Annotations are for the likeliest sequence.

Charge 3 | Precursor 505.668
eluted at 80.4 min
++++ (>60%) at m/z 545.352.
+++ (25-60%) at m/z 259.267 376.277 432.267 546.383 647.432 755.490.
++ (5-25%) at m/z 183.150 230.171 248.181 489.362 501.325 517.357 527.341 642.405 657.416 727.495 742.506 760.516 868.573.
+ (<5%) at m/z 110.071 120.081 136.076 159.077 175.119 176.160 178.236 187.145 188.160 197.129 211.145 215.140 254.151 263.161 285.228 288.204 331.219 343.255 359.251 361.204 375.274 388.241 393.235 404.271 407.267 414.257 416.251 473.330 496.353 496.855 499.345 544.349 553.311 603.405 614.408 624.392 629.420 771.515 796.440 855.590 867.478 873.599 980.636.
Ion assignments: 376.28 [y1+], 489.36 [y2+], 546.38 [y3+], 647.43 [y4+], 760.52 [y5+], 873.60 [y6+], 331.22 [b1+], 432.27 [b2+], 545.35 [b3+], 642.41 [b4+], 755.49 [b5+], 868.57 [b6+], 359.25 [y1-NH3+], 629.42 [y4-H2O+], 742.51 [y5-H2O+], 855.59 [y6-H2O+], 414.26 [b2-H2O+], 527.34 [b3-H2O+], 624.39 [b4-H2O+], 404.27 [a2+], 517.36 [a3+], 614.41 [a4+], 727.50 [a5+], 159.08 [internal-TG], 183.15 [internal-IP-CO], 187.15 [internal-TI-CO], 197.13 [internal-TI-H2O], 211.15 [internal-IP], 215.14 [internal-TI], 230.17 [whole tag]
Best match: [TMT6plex]-TTIPILTGIK[TMT6plex]
P(correct): 99%
Modifications: a TMT 6/10/11-plex tag on the N-terminus and a TMT 6/10/11-plex tag on K10 | Matched intensity: 76% | Bond coverage: 9 of 9 | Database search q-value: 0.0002 | Protein's organism: Bacillus subtilis | Stretches of unproven order: none

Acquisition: Biological source: Bacillus subtilis PY79. Sample details: strain: PY79; material: mature spores; extract: high pH reversed-phase peptide fraction; fraction: 8. Protease for the digest: trypsin. Mass spectrometer: Orbitrap Fusion.